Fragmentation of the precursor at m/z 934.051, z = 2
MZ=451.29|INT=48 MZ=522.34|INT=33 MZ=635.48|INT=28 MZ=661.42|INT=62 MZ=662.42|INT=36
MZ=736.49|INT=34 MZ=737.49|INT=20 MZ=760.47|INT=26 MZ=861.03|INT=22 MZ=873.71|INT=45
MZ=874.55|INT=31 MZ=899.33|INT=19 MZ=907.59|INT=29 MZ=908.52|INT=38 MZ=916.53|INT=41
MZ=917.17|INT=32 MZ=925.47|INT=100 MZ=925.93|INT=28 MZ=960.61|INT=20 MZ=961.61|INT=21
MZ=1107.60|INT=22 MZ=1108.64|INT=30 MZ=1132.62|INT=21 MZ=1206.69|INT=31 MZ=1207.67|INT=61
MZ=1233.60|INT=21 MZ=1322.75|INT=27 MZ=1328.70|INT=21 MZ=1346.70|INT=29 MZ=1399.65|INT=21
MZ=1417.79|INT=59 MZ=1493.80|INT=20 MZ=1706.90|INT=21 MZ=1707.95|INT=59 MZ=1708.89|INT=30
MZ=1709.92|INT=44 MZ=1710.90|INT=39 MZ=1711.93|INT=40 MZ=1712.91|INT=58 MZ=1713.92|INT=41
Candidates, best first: {"[TMTpro]-GALDVFSHTLAK[TMTpro]": 0.99}
Molecular formula: C73[13C]14H141N17[15N]4O23; Calculated mass: 1866.0860 Da; Share of listed intensity explained: 45%; Taxon: Streptomyces formicae; Neutral mass: 1866.087 Da; Residues the ladder does not order: G1-D4
Matched peaks: {"451.29": "y1", "522.34": "y2", "635.48": "y3", "661.42": "b4", "736.49": "y4", "737.49": "y4 iso1", "760.47": "b5", "873.71": "y5", "874.55": "y5 iso1", "907.59": "b6", "925.47": "precursor-H2O++", "925.93": "precursor-NH3++", "960.61": "y6", "1107.60": "y7", "1206.69": "y8", "1328.70": "b10-NH3", "1417.79": "y10-NH3"}

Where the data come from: The biological source of the sample is Streptomyces formicae. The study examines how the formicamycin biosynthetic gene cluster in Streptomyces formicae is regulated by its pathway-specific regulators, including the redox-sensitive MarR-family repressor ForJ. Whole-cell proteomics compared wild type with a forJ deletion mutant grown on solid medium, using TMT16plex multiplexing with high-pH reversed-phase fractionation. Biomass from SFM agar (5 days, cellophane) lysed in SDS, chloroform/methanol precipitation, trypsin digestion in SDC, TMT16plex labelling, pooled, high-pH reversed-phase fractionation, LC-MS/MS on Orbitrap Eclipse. Sample details: material: whole-cell biomass; medium: SFM agar; time: 5 days growth. The sample was digested using trypsin. Fragmentation was carried out by CID, with Orbitrap Eclipse as the instrument. Fragment m/z values are accurate only to about 0.5.